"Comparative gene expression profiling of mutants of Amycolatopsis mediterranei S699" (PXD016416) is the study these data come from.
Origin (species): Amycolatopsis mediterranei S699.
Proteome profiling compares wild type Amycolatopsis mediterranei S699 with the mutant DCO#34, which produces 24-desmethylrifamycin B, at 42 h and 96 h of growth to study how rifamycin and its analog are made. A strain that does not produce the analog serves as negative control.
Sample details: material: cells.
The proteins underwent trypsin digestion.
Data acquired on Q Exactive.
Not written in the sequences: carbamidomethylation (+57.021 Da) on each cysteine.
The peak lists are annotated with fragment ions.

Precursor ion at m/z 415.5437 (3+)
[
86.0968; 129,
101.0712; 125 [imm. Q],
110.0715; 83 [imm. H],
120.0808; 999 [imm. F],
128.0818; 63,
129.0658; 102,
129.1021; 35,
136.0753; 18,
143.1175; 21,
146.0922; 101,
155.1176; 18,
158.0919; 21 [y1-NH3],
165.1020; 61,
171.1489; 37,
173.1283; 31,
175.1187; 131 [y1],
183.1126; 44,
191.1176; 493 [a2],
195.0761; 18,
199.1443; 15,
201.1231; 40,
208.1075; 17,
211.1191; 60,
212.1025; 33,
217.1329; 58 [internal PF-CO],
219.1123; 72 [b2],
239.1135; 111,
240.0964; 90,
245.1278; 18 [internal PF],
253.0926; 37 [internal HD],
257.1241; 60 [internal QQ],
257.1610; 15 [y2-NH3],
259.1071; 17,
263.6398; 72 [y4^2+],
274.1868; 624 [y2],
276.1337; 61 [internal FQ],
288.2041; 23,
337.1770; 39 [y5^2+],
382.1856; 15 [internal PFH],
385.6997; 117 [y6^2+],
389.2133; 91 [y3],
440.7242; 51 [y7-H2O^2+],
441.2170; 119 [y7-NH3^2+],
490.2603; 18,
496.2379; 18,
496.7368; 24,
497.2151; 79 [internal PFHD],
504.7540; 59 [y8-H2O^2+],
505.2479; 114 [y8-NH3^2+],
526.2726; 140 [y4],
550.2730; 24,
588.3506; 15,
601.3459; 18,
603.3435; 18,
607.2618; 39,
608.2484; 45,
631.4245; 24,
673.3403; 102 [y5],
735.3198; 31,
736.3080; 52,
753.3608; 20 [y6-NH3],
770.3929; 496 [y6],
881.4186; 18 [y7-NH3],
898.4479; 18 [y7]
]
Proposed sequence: AFQQPFHDVR, very high
Mods: none | Formula: C57H81N17O15 | Error: -0.4 ppm | Cleavages seen: 8 of 9 | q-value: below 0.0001 | Precursor neutral mass: 1243.609 Da